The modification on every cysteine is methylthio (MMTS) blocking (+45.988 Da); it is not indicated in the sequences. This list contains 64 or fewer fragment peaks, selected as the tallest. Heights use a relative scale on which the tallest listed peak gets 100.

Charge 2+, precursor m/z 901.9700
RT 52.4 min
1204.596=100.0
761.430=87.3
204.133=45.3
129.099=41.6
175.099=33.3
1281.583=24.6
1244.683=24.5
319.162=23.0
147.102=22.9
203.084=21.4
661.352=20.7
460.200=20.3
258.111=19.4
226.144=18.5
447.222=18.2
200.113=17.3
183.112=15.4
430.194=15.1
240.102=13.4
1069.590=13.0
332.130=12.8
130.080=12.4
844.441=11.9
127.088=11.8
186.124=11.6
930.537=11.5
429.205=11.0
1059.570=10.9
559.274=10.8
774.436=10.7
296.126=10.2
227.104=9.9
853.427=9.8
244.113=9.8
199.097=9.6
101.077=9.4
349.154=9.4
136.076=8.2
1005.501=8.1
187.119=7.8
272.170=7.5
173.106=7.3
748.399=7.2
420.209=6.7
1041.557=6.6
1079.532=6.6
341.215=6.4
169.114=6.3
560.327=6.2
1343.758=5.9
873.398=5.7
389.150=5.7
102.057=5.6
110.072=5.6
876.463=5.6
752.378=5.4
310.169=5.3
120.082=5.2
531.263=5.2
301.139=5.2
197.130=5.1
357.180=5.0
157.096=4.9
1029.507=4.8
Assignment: AMEQVGKEGVITIQDGK
Posterior probability: 0.99
Modifications: none; Chemical formula: C76H131N21O27S; Monoisotopic mass: 1801.9244 Da; Intensity explained: 28%; Neutral mass: 1801.925 Da; Order taken from the database: A1-M2, G6-K7, G9-V10, T12-I13, G16-K17
Annotated peaks: {"y2-H2O": 186.124, "b2": 203.084, "y2": 204.133, "y3": 319.162, "b3": 332.130, "internal EQV": 357.180, "internal MEQ": 389.150, "y4-H2O": 429.205, "y4-NH3": 430.194, "y4": 447.222, "y6": 661.352, "y7": 774.436, "y9": 930.537, "b10": 1029.507, "y10-H2O": 1041.557, "y10": 1059.570, "y12": 1244.683, "y13": 1343.758}

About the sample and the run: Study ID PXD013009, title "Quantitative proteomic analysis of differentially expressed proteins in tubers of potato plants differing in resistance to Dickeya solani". Taxon: Solanum tuberosum. Experimental condition: material: tuber tissue. Digest: trypsin. What were the spectra measured on? Q Exactive.